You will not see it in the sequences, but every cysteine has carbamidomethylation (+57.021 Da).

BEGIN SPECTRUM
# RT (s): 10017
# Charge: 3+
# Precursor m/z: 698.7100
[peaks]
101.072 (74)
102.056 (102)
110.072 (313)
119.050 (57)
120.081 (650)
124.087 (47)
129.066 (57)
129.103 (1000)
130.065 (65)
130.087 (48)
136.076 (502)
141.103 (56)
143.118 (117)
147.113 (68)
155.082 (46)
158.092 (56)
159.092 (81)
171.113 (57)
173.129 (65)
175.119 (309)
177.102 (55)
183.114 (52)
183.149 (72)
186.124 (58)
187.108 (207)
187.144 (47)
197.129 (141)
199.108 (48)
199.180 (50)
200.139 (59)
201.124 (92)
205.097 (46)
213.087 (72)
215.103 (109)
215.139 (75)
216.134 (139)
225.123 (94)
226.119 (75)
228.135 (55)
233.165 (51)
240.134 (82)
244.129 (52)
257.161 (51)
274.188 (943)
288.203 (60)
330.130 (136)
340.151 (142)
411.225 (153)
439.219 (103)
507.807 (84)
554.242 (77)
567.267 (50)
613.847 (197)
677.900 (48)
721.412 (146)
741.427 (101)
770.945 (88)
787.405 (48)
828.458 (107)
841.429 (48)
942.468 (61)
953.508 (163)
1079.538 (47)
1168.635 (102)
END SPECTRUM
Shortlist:
1. [-17.0265]-QIDVDVSKPDLTAALRDVR [confident]
Mods: cyclisation to pyroglutamate on the N-terminus; Chemical formula: C90H152N26O31; Error: -1.7 ppm; Explained intensity: 36%; Cleavages seen: 10 of 18; Source protein: Vimentin (VIM, P08670); Neutral mass: 2093.108 Da
Peak labels: 274.19 is y2; 175.12 is y1; 613.85 is y11^2; 411.23 is a4; 721.41 is y13^2; 340.15 is b3; 197.13 is a2; 330.13 is DVD internal; 828.46 is y15^2; 439.22 is b4; 225.12 is b2; 770.95 is y14^2; 507.81 is y9^2; 554.24 is b5; 226.12 is TAA-H2O internal; 101.07 is immonium Q; 158.09 is y1-NH3; 244.13 is TAA internal; 257.16 is y2-NH3; 677.90 is y12^2

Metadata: organism=Homo sapiens. The sample: material: peripheral blood mononuclear cells; treatment: untreated control; extract: nuclear proteins; method: Q Exactive LC-MS/MS. The method of fragmentation was HCD.